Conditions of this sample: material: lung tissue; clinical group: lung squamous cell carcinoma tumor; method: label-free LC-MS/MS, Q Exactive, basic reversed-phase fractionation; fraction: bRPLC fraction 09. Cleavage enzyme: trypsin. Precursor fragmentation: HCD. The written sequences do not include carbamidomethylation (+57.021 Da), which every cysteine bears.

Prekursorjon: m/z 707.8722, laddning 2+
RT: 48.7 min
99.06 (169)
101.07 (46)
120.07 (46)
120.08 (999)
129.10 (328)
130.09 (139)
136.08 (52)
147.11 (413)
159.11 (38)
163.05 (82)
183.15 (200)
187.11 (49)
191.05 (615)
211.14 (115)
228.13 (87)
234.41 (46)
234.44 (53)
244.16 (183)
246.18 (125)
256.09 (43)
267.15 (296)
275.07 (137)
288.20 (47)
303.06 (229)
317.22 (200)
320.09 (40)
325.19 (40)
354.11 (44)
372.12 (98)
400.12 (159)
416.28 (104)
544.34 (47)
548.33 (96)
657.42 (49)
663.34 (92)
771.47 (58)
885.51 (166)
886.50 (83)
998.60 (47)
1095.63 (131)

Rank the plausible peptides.
[+43.0058]-M[+15.9949]EPLNNLQVAVK [99%]

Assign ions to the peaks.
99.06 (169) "?"
101.07 (46) "imm(Q)"
120.07 (46) "?"
120.08 (999) "?"
129.10 (328) "y1-H2O"
130.09 (139) "y1-NH3"
136.08 (52) "?"
147.11 (413) "y1"
159.11 (38) "?"
163.05 (82) "a1"
183.15 (200) "?"
187.11 (49) "?"
191.05 (615) "b1"
211.14 (115) "?"
228.13 (87) "?"
234.41 (46) "?"
234.44 (53) "?"
244.16 (183) "?"
246.18 (125) "y2"
256.09 (43) "b2-CH4SO"
267.15 (296) "?"
275.07 (137) "?"
288.20 (47) "?"
303.06 (229) "?"
317.22 (200) "y3"
320.09 (40) "b2"
325.19 (40) "internal PLN"
354.11 (44) "?"
372.12 (98) "?"
400.12 (159) "?"
416.28 (104) "y4"
544.34 (47) "y5"
548.33 (96) "y10 2+"
657.42 (49) "y6"
663.34 (92) "?"
771.47 (58) "y7"
885.51 (166) "y8"
886.50 (83) "?"
998.60 (47) "y9"
1095.63 (131) "?"

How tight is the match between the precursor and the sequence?
Calc. m/z 707.8716, error +0.9 ppm.

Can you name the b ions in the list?
b1 and b2.

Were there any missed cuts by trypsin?
No missed cleavages.